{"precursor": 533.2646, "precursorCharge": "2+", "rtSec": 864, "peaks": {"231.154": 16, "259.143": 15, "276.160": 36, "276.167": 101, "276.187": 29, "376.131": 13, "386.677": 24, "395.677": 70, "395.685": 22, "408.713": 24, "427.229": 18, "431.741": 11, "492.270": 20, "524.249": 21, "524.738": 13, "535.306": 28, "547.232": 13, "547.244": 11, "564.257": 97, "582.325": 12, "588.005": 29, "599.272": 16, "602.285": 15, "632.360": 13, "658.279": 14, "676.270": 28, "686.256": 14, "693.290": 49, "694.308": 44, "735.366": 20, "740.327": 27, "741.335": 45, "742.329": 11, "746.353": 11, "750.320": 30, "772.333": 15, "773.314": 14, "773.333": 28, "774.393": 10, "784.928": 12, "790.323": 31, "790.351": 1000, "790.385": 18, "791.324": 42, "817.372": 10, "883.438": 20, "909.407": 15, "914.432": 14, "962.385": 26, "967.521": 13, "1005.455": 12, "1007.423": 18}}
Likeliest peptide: FKPEQC[+57.0215]TR (prob. 98%)
Calculated mass: 1064.5073 Da
Error: +6.9 ppm
Share of listed intensity explained: 67%
Bond coverage: 4 of 7
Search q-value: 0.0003
Source protein: Fructose-bisphosphate aldolase class 2 (NEF87_000622, A0ABY6HN82)
Protein positions: 199-206
Measured neutral mass: 1064.515 Da
Residues whose order the peaks leave open: F1-K2, Q5-C6, T7-R8
Ion assignments:
* 259.143 = b2-NH3
* 276.167 = b2
* 386.677 = b6-H2O++
* 395.677 = y6++
* 395.685 = b6++
* 524.249 = precursor-H2O++
* 524.738 = precursor-NH3++
* 547.232 = y4-NH3
* 564.257 = y4
* 676.270 = y5-NH3
* 693.290 = y5
* 772.333 = b6-H2O
* 773.314 = y6-NH3
* 773.333 = b6-NH3
* 790.351 = b6

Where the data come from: The sample material stems from Candidatus Lokiarchaeum ossiferum. Sample details: material: formaldehyde-crosslinked cell lysate; treatment: anti-Lokiactin antibody pull-down; extract: immunoprecipitation, on-bead digest. Protease for the digest: trypsin. Spectra from timsTOF HT.